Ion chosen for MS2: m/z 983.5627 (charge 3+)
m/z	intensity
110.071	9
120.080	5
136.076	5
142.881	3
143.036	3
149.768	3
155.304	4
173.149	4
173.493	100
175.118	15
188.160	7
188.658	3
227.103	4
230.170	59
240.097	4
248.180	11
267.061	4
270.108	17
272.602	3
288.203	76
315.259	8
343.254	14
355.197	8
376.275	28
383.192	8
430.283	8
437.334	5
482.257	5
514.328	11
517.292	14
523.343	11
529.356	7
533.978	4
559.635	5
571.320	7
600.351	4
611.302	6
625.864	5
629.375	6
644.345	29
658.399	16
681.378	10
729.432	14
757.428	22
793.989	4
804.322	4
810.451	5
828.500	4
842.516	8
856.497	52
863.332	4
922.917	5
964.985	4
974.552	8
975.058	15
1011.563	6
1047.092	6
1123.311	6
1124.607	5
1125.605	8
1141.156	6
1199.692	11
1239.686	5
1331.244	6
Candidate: [+229.1629]-AK[+100.0160]DIVPGDIVEIAVGDK[+229.1629]VPADIR, possible
Observed mass: 2947.666 Da
Marked peaks: y1 at 175.118 | tag ion at 230.170 | int PGD at 270.108 | y2 at 288.203 | int PGDI at 383.192 | int PGDIV at 482.257 | y7++ at 514.328 | y5 at 571.320 | y9++ at 600.351 | int PGDIVE at 611.302 | b3 at 644.345 | a4 at 729.432 | b4 at 757.428 | a5 at 828.500 | b5 at 856.497 | y18++ at 1047.092 | b8 at 1125.605 | y9 at 1199.692 | b21++ at 1331.244

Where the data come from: Source organism: Sus scrofa domesticus. The sample: strain: Large White; material: myocardial tissue. Proteins were digested with trypsin. The fragmentation method was HCD, and the measurements were made on Orbitrap Fusion.